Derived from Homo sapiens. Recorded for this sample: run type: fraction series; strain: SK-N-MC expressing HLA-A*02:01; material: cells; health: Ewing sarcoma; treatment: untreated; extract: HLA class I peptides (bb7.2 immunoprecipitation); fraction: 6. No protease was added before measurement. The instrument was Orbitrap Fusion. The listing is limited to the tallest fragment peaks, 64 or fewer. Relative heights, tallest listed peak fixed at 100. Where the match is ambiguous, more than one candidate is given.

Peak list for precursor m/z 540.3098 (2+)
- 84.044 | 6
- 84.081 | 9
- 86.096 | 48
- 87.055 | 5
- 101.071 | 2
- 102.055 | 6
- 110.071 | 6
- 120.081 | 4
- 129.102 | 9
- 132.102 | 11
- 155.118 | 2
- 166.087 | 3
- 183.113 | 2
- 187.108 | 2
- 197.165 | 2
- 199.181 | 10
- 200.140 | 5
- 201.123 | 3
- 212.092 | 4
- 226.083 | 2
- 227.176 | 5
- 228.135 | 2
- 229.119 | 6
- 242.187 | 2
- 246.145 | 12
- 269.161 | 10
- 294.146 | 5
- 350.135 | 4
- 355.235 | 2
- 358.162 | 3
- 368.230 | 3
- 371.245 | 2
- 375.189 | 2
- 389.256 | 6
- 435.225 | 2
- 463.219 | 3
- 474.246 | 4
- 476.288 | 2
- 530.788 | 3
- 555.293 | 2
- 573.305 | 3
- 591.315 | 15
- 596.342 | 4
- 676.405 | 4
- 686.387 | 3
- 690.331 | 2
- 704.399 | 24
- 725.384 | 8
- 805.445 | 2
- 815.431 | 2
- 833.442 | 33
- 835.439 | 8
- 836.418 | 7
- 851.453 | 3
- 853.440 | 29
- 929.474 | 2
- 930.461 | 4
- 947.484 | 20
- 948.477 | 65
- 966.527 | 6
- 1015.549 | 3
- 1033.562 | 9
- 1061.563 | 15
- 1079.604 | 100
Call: LLQEDLVHI
Probability: 0.99
Modifications: none; Share of listed intensity explained: 29%; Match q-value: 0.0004; From protein: Pleckstrin homology domain-containing family A member 7 (PLEKHA7, Q6IQ23); Protein positions: 752-760; Species: Homo sapiens; Precursor neutral mass: 1078.605 Da
Fragment ions: imm L/I (86.096), y7 (853.440), y1 (132.102), a2 (199.181), y2 (269.161), y6 (725.384), y7-H2O (835.439), y7-NH3 (836.418), y8 (966.527), imm E (102.055), imm H (110.071), imm E-H2O (84.044), b2 (227.176), y5 (596.342), int. EDL (358.162), y3 (368.230), imm Q (101.071), b3 (355.235)
Apparently also in the isolation window: KLFSDIENI [z=2] - b2 (242.187), y2 (246.145), y3 (375.189), b3 (389.256), b4 (476.288), b5 (591.315), y6 (690.331), b6 (704.399), b7 (833.442), b8 (947.484)